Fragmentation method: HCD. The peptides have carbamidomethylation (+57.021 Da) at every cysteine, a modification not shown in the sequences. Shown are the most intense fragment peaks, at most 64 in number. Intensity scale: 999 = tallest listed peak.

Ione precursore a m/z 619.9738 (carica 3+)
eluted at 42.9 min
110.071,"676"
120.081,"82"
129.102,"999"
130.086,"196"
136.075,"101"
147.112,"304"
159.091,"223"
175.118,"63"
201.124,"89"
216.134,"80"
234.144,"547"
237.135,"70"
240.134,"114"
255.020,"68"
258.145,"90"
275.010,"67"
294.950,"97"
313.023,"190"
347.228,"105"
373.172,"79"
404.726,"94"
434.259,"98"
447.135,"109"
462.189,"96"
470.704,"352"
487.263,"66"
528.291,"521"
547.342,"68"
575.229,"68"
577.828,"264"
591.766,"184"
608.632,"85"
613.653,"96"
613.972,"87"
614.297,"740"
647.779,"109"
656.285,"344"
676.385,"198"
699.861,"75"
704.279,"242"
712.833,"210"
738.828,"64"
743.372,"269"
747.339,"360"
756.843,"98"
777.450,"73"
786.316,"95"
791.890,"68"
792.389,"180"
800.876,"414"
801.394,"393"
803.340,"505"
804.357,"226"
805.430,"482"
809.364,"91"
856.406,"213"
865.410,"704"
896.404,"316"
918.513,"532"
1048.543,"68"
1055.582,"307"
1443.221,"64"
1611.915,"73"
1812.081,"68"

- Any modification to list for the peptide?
  No.

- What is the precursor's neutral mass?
  Neutral mass = 3 × (m/z − 1.00728) = 1856.900 Da.

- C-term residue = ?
  K, lysine.

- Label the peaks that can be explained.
  y1 = 147.112 | y2 = 234.144 | y3 = 347.228 | y4 = 434.259 | y5 = 547.342 | y6 = 676.385 | y7 = 805.430 | y8 = 918.513 | y9 = 1055.582 | y9^2 = 528.291 | y10^2 = 577.828 | y12^2 = 699.861 | y13^2 = 743.372 | y14^2 = 800.876 | y15^2 = 865.410 | b2 = 258.145 | b3 = 373.172 | b5 = 575.229 | b6 = 704.279 | b7 = 803.340 | b8^2 = 470.704 | b10^2 = 591.766 | b11^2 = 656.285 | b12^2 = 712.833 | b15^2 = 856.406 | y1-H2O = 129.102 | y1-NH3 = 130.086 | y2-H2O = 216.134 | y14-H2O^2 = 791.890 | b2-H2O = 240.134 | b7-NH3 = 786.316 | b8-NH3^2 = 462.189 | b11-NH3^2 = 647.779 | b13-H2O^2 = 747.339 | precursor-H2O^3 = 613.972 | precursor-NH3^3 = 614.297 | int(LS) = 201.124 | int(VH) = 237.135 | int(EDSD) = 447.135 | H immonium = 110.071

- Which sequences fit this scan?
  KEDSDEVHLEELSLSK
How sure: 99%

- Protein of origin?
  Lymphocyte-specific protein 1 (LSP1, P33241), residues 127 to 142.

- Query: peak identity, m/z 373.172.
  At m/z 373.172: b3, corresponding to the first 3 residues (KED), charge 1+.

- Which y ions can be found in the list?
  y1, y2, y3, y4, y5, y6, y7, y8, y9, y10, y12, y13, y14 and y15.